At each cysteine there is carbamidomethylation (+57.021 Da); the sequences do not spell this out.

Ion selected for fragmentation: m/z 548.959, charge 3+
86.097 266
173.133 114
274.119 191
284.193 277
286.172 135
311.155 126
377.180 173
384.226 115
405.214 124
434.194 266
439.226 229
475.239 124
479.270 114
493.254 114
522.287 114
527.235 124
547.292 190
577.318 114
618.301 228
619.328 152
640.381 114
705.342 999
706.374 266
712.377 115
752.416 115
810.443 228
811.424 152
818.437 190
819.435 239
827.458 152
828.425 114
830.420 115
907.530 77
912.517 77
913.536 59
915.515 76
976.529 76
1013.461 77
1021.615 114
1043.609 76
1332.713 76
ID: GLLCLGNVISALGDDK
Estimated confidence: 90%
Modifications: only the fixed ones
Formula: C70H121N19O24S
Intensity explained: 37%
Bonds covered: 5 of 15
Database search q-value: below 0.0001
Observed mass: 1643.855 Da
Residues whose order the peaks leave open: G1-L3, C4-V8, A11-L12, G13-K16
Ion assignments:
- 705.342: y7
- 284.193: b3
- 86.097: L/I immonium
- 434.194: y4
- 618.301: y6
- 818.437: y8
- 827.458: b8
- 384.226: int LGNV

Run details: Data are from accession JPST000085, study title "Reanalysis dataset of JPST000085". The sample was taken from Homo sapiens. The sample: strain: 585A1 induced pluripotent stem cell line; material: cells. Protease for the digest: trypsin. Acquisition was done on TripleTOF 5600.